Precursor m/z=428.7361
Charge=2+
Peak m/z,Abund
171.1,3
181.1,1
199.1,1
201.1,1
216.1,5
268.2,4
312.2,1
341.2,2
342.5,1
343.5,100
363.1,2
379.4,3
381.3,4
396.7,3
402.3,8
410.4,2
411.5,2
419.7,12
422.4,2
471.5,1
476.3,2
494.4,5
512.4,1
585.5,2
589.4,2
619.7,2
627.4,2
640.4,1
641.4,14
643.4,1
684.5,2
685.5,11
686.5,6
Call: SQM[Oxidation]LLSR[Label:13C(6)] (0.99)
PTMs: oxidation on M3 and a heavy SILAC label on R7; Molecular formula: C28[13C]6H63N11O12S; Monoisotopic mass: 855.4580 Da; Mass error: -0.4 ppm; Explained intensity: 21%; Bond coverage: 4 of 6; Protein match: Protein NipSnap homolog 1 (NIPSNAP1, Q9BPW8); Residues: 156-162; Species: Homo sapiens; Precursor neutral mass: 855.458 Da; Residues the ladder does not order: S1-Q2, S6-R7
Explained peaks:
b2 216.1
y2 268.2
y3 381.3
precursor-H2O^2 419.7
y4 494.4
y5 641.4

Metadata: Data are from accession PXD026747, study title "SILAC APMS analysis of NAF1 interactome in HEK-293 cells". Sample source (organism): Homo sapiens. The sample: strain: Flp-In T-REx 293; material: cells; time: 3 h induction. Cleaved with trypsin. Data were collected on LTQ Orbitrap Elite. Expect fragment mass errors of up to 0.5 m/z.